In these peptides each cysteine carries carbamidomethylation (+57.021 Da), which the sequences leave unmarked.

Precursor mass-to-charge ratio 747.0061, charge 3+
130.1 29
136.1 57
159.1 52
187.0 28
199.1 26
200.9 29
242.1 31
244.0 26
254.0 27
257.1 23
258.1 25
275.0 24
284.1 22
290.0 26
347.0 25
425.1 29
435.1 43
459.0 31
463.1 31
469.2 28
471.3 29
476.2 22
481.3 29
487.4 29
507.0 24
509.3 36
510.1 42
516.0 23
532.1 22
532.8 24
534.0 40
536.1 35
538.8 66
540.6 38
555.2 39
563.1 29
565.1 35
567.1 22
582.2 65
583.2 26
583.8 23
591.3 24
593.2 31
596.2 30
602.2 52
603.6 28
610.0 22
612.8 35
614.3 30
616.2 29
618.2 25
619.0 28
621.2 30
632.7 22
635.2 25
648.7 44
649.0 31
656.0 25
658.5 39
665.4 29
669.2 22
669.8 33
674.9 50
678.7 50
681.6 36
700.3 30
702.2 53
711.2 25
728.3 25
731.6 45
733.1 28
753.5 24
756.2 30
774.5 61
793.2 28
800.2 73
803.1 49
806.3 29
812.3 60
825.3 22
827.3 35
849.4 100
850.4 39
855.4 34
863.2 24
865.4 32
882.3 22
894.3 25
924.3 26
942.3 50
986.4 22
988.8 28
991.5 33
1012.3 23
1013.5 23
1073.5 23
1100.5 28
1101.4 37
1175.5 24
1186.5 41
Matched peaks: y2 +QK = 275.0, y3 +C = 435.1, y4 +F = 582.2, y5 +E = 711.2, y6 +T = 812.3, y10++ = 649.0, b2++ +NR = 136.1, b5 +PVE = 596.2, b6 +C = 756.2, b7 +V = 855.4, b8 +S = 942.3, b11++ +WNN = 678.7, y1-NH3 = 130.1, y2-H2O = 257.1, y2-NH3 = 258.1, b2-NH3 = 254.0, b8-H2O = 924.3, Imm-W = 159.1, y4 iso1 = 583.2
Proposed sequence: NRPVECVSWNNATEFCQK
Match probability: 0.99
Monoisotopic mass: 2237.9946 Da; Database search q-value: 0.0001; Species: Trichodesmium erythraeum

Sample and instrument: Species sampled: Trichodesmium erythraeum IMS101. Proteins extracted, embedded in polyacrylamide tube gel, reduced, alkylated, trypsin digested, peptides extracted; label-free LC-MS/MS on Orbitrap Fusion. Experimental condition: strain: IMS101. Digest: trypsin. Instrument for these spectra: Orbitrap Fusion. Fragment masses are of low resolution, good to about 0.5 m/z.